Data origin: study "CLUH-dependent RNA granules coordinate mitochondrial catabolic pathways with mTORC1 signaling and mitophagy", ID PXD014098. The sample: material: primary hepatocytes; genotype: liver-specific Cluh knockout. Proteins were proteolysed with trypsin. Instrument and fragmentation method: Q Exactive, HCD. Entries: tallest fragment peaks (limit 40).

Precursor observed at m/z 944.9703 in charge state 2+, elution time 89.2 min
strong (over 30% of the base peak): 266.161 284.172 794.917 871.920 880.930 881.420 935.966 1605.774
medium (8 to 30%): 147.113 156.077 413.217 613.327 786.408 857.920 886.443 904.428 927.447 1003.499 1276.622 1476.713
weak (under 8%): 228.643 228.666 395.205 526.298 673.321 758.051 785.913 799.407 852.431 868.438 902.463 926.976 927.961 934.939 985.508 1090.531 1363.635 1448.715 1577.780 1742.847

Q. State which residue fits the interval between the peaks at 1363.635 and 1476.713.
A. Between the peaks lies a gap of 113.078, matching leucine or isoleucine (L/I), for which the residue mass is 113.084.

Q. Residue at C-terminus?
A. The residue is lysine (K).

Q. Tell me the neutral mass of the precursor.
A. Result 1887.926 Da; calc: (m/z − 1.00728) × 2.

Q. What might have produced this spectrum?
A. GQDVGRYQVSWSLEHK
Reliability: 0.99

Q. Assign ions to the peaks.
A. 147.113 -> y1, 284.172 -> y2, 413.217 -> y3, 526.298 -> y4, 613.327 -> y5, 799.407 -> y6, 886.443 -> y7, 985.508 -> y8, 794.917 -> y13^2, 852.431 -> y14^2, 904.428 -> b8, 1003.499 -> b9, 1090.531 -> b10, 1276.622 -> b11, 1363.635 -> b12, 1476.713 -> b13, 1605.774 -> b14, 1742.847 -> b15, 871.920 -> b15^2, 266.161 -> y2-18, 395.205 -> y3-18, 868.438 -> y7-18, 785.913 -> y13-18^2, 786.408 -> y13-17^2, 673.321 -> b12-18^2, 1577.780 -> a14, 935.966 -> precursor-18^2